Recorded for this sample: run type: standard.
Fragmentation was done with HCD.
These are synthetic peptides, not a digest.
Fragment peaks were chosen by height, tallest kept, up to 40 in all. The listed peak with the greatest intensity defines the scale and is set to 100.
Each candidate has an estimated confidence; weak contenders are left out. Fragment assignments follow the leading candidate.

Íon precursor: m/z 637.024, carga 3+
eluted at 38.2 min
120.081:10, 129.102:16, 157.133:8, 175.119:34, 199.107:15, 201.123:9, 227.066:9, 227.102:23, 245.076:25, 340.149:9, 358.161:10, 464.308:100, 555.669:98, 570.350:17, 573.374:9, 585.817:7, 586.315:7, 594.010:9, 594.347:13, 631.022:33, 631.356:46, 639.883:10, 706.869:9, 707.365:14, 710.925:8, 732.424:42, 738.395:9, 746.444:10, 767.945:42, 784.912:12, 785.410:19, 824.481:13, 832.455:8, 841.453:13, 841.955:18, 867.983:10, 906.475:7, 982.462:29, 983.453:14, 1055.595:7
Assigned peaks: {"175.119": "y1", "227.066": "b2-H2O", "245.076": "b2", "340.149": "b3-H2O", "358.161": "b3", "464.308": "y8(2+)", "555.669": "y15(3+)", "570.350": "y10(2+)", "573.374": "y5", "594.010": "y16(3+)", "594.347": "y16(3+) isotope", "631.022": "p-H2O(3+)", "631.356": "p-NH3(3+)", "639.883": "y11-NH3(2+)", "732.424": "y13-NH3(2+)", "767.945": "y14-NH3(2+)", "824.481": "y15-NH3(2+)", "832.455": "b15(2+)", "867.983": "b16(2+)", "982.462": "b9"}
Proposed sequence: EDLAGQRPDVVRTLLAR (prob. 0.90)
PTMs: none
Chemical formula: C81H141N27O26
Calculated monoisotopic mass: 1908.0541 Da
Bonds covered: 8 of 16
Neutral mass: 1908.050 Da